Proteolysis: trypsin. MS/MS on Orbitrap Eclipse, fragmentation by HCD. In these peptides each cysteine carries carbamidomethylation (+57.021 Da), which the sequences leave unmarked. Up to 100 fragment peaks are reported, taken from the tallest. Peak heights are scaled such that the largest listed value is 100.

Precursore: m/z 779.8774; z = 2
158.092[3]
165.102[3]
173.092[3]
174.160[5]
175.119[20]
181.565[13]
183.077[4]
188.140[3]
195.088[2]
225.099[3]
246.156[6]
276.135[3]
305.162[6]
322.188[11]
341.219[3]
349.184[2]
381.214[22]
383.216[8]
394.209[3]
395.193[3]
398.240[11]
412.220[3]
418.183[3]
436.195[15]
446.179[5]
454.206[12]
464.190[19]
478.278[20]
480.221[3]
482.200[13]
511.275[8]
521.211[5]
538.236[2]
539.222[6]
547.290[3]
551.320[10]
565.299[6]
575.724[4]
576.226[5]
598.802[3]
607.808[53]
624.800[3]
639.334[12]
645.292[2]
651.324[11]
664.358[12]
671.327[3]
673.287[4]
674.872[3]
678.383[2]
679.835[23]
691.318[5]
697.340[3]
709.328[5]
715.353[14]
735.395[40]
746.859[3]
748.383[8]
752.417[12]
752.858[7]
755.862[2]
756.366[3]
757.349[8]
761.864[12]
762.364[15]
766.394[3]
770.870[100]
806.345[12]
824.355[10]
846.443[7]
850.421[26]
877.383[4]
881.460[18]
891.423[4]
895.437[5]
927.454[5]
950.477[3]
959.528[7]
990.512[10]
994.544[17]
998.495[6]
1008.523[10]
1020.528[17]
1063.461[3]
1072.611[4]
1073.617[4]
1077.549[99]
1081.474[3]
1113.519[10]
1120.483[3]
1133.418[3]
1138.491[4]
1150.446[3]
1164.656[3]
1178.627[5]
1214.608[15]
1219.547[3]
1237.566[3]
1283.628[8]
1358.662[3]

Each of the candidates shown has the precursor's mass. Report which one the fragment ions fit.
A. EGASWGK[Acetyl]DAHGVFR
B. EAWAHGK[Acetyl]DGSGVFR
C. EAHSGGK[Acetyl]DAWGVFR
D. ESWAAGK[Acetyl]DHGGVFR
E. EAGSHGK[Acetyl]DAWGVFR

The answer is E, EAGSHGK[Acetyl]DAWGVFR.

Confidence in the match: 0.99
Marked peaks:
* 158.092 = y1-NH3
* 173.092 = a2
* 175.119 = y1
* 183.077 = b2-H2O
* 195.088 = int(HG)
* 225.099 = int(SH)
* 305.162 = y2-NH3
* 322.188 = y2
* 454.206 = a5
* 464.190 = b5-H2O
* 478.278 = y4
* 480.221 = int(HGK[Acetyl]D)
* 482.200 = b5
* 521.211 = b6-H2O
* 539.222 = b6
* 598.802 = y10-H2O^2
* 607.808 = y10^2
* 651.324 = y11^2
* 664.358 = y5
* 671.327 = y12-NH3^2
* 679.835 = y12^2
* 691.318 = b7-H2O
* 709.328 = b7
* 715.353 = y13^2
* 735.395 = y6
* 770.870 = parent-H2O^2
* 806.345 = b8-H2O
* 824.355 = b8
* 850.421 = y7
* 877.383 = b9-H2O
* 1020.528 = y8
* 1063.461 = b10-H2O
* 1077.549 = y9
* 1081.474 = b10
* 1120.483 = b11-H2O
* 1138.491 = b11
* 1214.608 = y10
* 1219.547 = b12-H2O
* 1237.566 = b12
* 1283.628 = y11-H2O
* 1358.662 = y12